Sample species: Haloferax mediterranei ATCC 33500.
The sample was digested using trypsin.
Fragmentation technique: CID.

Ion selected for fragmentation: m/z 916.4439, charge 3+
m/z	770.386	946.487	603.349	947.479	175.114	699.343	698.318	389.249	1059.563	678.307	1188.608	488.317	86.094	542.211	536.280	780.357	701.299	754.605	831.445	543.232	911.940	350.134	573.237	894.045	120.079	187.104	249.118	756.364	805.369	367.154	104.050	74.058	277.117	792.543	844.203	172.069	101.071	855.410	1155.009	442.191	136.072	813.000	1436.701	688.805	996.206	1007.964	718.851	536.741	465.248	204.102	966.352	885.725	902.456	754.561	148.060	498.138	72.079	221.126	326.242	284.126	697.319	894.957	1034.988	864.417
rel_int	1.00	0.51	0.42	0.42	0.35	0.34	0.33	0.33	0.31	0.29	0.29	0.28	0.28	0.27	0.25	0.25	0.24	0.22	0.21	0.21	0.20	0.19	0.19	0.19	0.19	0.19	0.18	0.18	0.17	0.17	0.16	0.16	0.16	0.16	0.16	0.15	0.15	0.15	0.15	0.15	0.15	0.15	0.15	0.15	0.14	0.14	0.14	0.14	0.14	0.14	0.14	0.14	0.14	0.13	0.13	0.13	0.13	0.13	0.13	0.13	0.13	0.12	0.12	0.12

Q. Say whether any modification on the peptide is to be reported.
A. No.

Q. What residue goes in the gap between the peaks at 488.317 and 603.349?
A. The distance between the peaks is 115.032, which fits the residue mass of aspartate (D), 115.027.

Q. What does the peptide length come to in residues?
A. Length: 24 residues.

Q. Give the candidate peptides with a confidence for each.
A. HVEVAYAPGEEETFELDDLDVTIR, confident, 99%

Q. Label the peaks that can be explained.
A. [(72.08, "imm(V)"), (86.09, "imm(L/I)"), (120.08, "imm(F)"), (389.25, "y3"), (465.25, "b4"), (488.32, "y4"), (536.28, "b5"), (603.35, "y5"), (699.34, "b6"), (770.39, "b7"), (780.36, "b14++"), (831.45, "y7"), (946.49, "y8"), (1059.56, "y9"), (1188.61, "y10"), (1436.70, "y12")]